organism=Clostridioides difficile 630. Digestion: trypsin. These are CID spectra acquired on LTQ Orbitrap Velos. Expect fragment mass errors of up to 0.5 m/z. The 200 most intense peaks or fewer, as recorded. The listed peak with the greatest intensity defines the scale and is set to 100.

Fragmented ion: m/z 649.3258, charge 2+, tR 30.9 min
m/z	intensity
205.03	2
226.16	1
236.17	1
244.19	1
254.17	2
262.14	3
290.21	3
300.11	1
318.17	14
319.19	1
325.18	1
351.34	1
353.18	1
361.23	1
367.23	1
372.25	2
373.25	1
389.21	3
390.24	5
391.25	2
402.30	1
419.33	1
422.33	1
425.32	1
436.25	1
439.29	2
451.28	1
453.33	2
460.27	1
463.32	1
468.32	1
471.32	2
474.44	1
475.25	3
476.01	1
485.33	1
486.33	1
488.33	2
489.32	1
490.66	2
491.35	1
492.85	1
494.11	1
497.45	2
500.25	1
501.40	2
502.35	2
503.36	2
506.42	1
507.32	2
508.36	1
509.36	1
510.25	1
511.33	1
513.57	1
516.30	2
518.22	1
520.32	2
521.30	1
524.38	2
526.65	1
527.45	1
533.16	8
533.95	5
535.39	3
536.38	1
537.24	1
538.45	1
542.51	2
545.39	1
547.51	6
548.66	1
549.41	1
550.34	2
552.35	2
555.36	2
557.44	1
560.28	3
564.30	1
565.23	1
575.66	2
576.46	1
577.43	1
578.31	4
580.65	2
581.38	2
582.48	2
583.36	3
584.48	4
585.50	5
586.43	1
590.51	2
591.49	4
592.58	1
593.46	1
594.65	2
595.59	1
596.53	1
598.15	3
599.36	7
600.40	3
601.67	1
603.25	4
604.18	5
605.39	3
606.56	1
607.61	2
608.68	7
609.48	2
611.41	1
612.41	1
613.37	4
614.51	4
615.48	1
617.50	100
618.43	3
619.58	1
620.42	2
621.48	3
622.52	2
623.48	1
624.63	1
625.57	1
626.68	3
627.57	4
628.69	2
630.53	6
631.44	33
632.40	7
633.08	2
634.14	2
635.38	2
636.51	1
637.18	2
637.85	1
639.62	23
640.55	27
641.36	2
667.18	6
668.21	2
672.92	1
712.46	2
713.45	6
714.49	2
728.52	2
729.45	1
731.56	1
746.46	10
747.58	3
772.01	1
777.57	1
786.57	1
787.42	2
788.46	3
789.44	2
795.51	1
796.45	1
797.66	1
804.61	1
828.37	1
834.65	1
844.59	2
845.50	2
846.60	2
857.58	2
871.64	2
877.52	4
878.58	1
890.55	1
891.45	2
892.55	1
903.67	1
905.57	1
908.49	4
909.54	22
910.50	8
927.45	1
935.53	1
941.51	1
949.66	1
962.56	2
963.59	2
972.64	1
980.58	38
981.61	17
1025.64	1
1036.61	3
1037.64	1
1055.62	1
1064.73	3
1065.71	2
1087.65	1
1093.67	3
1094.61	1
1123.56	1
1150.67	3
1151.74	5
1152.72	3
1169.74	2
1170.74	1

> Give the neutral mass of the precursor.
1296.637 Da, found by subtracting 1.00728 from the m/z and multiplying the difference by 2.

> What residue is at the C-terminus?
K (lysine).

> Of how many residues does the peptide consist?
It contains 11 residues.

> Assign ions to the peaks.
- 262.14: y2 +DK
- 390.24: y3 +K
- 503.36: y4 +I
- 631.44: y5 +Q
- 746.46: y6 +D
- 909.54: y7 +Y
- 980.58: y8 +A
- 1093.67: y9 +I
- 1150.67: y10 +G
- 205.03: b2 +M[Oxidation]G
- 318.17: b3 +I
- 389.21: b4 +A
- 552.35: b5 +Y
- 908.49: b8 +DQI
- 1036.61: b9 +K
- 1151.74: b10 +D
- 613.37: y5-H2O
- 962.56: y8-H2O
- 290.21: a3
- 640.55: precursor-H2O++
- 632.40: y5 M+1
- 747.58: y6 M+1
- 910.50: y7 M+1
- 981.61: y8 M+1
- 1037.64: b9 M+1
- 1094.61: y9 M+1
- 1152.72: b10 M+1

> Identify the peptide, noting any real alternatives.
M[Oxidation]GIAYDQIKDK, probability 0.99